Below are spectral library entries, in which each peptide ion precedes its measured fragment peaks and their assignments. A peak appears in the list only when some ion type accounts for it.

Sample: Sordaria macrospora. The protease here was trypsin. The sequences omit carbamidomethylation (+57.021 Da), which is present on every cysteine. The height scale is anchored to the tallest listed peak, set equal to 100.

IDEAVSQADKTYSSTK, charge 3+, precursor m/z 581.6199
mz 129.102 intens 18 <y1-H2O+>; mz 130.086 intens 10 <y1-NH3+>; mz 147.113 intens 18 <y1+>; mz 173.091 intens 9 <int EA-CO>
mz 187.107 intens 12 <int VS>; mz 201.088 intens 19 <int EA>; mz 201.123 intens 57 <a2+>; mz 216.098 intens 17 <int SQ>
mz 217.081 intens 10 <int DE-CO>; mz 229.118 intens 65 <b2+>; mz 245.077 intens 50 <int DE>; mz 248.161 intens 13 <y2+>
mz 298.102 intens 8 <int DEA-H2O>; mz 300.155 intens 11 <int EAV>; mz 316.113 intens 89 <int DEA>; mz 335.193 intens 11 <y3+>
mz 358.161 intens 11 <b3+>; mz 415.181 intens 10 <int DEAV>; mz 422.224 intens 21 <y4+>; mz 585.286 intens 21 <y5+>
mz 608.296 intens 44 <y11++>; mz 657.828 intens 27 <y12++>; mz 686.335 intens 31 <y6+>; mz 693.347 intens 23 <y13++>
mz 814.430 intens 30 <y7+>; mz 815.380 intens 50 <y15++>; mz 929.455 intens 45 <y8+>; mz 1000.493 intens 65 <y9+>
mz 1110.532 intens 9 <y10-H2O+>; mz 1111.514 intens 7 <y10-NH3+>; mz 1128.536 intens 19 <y10+>; mz 1215.588 intens 100 <y11+>
mz 1314.635 intens 11 <y12+>; mz 1514.727 intens 56 <y14+>
How sure: very strong, 99%